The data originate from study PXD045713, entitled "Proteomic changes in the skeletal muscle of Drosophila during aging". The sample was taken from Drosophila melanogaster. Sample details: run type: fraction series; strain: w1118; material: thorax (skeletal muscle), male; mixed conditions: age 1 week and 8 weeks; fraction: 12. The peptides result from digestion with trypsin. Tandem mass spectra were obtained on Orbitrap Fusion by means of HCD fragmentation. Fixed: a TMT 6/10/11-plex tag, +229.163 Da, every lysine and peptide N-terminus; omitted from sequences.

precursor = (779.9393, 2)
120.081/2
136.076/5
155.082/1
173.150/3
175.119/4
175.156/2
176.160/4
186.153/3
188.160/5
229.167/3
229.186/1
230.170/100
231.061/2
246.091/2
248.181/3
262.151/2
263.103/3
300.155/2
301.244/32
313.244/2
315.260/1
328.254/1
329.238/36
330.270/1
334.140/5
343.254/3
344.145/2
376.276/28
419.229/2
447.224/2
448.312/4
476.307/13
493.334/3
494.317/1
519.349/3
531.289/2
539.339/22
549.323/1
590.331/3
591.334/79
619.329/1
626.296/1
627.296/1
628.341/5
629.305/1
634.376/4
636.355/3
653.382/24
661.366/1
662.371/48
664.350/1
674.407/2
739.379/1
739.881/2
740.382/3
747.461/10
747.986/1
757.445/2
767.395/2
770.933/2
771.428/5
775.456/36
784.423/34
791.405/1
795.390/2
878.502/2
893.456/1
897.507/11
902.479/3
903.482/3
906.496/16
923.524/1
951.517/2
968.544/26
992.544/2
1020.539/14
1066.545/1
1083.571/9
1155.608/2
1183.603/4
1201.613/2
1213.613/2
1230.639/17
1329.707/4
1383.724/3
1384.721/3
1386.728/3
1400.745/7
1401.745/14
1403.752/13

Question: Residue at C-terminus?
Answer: Lysine, K.

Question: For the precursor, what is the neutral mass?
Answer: Neutral mass: 1557.864 Da; formula: (m/z − 1.00728) × 2.

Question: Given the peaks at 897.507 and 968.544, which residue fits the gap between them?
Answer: The gap equals 71.037 and corresponds to alanine (A), which has a residue mass of 71.037.

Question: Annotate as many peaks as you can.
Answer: 120.081: imm. F; 136.076: imm. Y; 230.170: whole tag; 246.091: int. MN; 263.103: int. FD; 300.155: int. DAI; 301.244: a1; 329.238: b1; 334.140: int. FDA; 376.276: y1; 447.224: int. FDAI; 448.312: a2; 476.307: b2; 539.339: y2; 591.334: b3; 634.376: a4; 636.355: y3-NH3; 653.382: y3; 662.371: b4; 747.461: a5; 757.445: b5-H2O; 767.395: y4-NH3; 770.933: prec-H2O++; 771.428: prec-NH3++; 775.456: b5; 784.423: y4; 878.502: a6; 897.507: y5; 906.496: b6; 951.517: y6-NH3; 968.544: y6; 992.544: a7; 1020.539: b7; 1066.545: y7-NH3; 1083.571: y7; 1155.608: a8; 1183.603: b8; 1213.613: y8-NH3; 1230.639: y8

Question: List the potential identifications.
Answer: VFDAIMNYK
Confidence: 99%

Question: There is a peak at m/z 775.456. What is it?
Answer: The peak at m/z 775.456 is b5: the first 5 residues (VFDAI), charge 1+.

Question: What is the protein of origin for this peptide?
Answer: Eukaryotic translation elongation factor 2 (eEF2, P13060), residues 286 to 294.